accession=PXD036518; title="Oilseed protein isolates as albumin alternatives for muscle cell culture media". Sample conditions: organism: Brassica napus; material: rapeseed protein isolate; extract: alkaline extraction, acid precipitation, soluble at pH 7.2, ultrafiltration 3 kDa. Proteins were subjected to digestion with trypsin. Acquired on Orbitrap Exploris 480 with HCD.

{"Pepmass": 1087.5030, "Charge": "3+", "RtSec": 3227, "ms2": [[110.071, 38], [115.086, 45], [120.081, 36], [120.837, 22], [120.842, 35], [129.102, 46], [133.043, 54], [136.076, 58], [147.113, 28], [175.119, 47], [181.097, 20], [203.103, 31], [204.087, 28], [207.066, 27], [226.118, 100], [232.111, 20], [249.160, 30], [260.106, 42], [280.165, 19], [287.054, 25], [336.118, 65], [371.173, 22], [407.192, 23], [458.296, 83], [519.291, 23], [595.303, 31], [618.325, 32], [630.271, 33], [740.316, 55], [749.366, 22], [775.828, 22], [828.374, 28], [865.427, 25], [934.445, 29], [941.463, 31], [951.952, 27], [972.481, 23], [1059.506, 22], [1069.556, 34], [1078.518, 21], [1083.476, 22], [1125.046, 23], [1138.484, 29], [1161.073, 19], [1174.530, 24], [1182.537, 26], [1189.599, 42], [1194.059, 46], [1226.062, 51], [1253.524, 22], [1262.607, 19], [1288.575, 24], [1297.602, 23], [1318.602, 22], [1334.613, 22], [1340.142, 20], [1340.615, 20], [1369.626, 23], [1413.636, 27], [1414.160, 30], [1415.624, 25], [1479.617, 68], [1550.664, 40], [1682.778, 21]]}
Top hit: YGDVFEVSGELADKTVAPEDANMM[Oxidation]QAAETR, low or YGDVFEVSGELADKTVAPEDANM[Oxidation]MQAAETR, low
Same sequence; the site is what is uncertain.
Annotation (top candidate): {"y13": 1479.617, "b3": 336.118, "Imm-Y": 136.076, "y13++": 740.316, "y23++": 1226.062, "y1": 175.119, "y23-CH4SO++": 1194.059, "y14": 1550.664, "Imm-F": 120.081, "y10": 1138.484, "y26++": 1413.636, "y22++": 1182.537, "y13-CH4SO": 1415.624, "y11": 1253.524, "b10": 1083.476, "y14++": 775.828, "y25++": 1340.142}